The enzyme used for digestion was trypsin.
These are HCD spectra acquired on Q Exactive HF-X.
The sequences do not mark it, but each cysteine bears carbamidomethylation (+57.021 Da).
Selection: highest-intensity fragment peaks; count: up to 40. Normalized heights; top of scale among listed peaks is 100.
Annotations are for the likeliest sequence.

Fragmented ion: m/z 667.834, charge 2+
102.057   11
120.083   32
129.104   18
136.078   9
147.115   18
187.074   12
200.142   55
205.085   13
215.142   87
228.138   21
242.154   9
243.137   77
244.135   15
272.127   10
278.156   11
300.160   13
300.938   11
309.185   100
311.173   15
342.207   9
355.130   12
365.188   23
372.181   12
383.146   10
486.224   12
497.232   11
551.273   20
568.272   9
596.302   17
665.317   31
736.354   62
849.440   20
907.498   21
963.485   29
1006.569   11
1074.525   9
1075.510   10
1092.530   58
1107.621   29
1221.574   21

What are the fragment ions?
m/z 215.142: a2
m/z 243.137: b2
m/z 736.354: y6
m/z 1092.530: y9
m/z 200.142: int(NL-CO)
m/z 665.317: y5
m/z 963.485: y8
m/z 365.188: y3
m/z 1221.574: y10
m/z 228.138: int(NL)
m/z 849.440: y7
m/z 551.273: y4
m/z 129.104: y1-H2O
m/z 147.115: y1
m/z 372.181: b3
m/z 486.224: b4
m/z 102.057: E immonium
m/z 278.156: y2
m/z 1075.510: y9-NH3
m/z 1074.525: y9-H2O

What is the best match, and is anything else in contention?
IEENLANWSMK (prob. 0.99)

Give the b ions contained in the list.
b2, b3 and b4.

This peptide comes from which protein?
Transcription antitermination protein NusB (nusB, A0A2R8A1N0, Carnobacterium divergens), residues 72 to 82.

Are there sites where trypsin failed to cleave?
None.